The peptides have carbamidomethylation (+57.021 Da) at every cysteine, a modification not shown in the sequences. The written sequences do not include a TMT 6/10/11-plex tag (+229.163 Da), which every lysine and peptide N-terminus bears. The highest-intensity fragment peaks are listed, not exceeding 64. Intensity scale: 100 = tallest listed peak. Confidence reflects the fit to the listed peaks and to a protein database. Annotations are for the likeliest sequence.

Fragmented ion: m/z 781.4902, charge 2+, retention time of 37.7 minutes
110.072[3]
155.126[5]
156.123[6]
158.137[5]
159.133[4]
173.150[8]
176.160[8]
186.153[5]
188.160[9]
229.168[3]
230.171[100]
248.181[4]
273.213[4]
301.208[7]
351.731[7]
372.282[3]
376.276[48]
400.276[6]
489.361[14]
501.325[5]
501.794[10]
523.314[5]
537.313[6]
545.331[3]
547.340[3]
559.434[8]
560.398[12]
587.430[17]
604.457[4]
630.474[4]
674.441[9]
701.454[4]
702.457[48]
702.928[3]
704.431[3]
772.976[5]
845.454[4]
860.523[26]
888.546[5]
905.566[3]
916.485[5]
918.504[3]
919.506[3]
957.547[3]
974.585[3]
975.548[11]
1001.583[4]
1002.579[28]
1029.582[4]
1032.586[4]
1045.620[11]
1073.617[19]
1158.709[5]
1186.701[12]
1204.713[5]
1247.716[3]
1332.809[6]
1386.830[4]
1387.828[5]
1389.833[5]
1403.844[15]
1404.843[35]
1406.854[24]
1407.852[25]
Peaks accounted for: cleaved tag at 230.171, y1 at 376.276, y2 at 489.361, b4++ at 501.794, b5++ at 537.313, a1 at 559.434, y3 at 560.398, b1 at 587.430, y4 at 674.441, b2 at 702.457, prec-NH3++ at 772.976, y5 at 860.523, y6-H2O at 957.547, a4 at 974.585, y6 at 975.548, b4 at 1002.579, a5 at 1045.620, b5 at 1073.617, a6 at 1158.709, b6 at 1186.701
Proposed peptide: KDWNAIK (prob. 99%)
Chemical formula: C64[13C]12H123N14[15N]3O17
Mass error: +4.0 ppm
Bonds covered: 6 of 6
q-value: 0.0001
Organism: Mus musculus
Measured neutral mass: 1560.966 Da
Residues whose order the peaks leave open: none

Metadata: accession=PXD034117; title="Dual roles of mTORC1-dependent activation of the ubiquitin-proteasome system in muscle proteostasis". Material from Mus musculus was analysed. Sample conditions: material: skeletal muscle. The sample was digested using trypsin. MS/MS acquired on Q Exactive HF.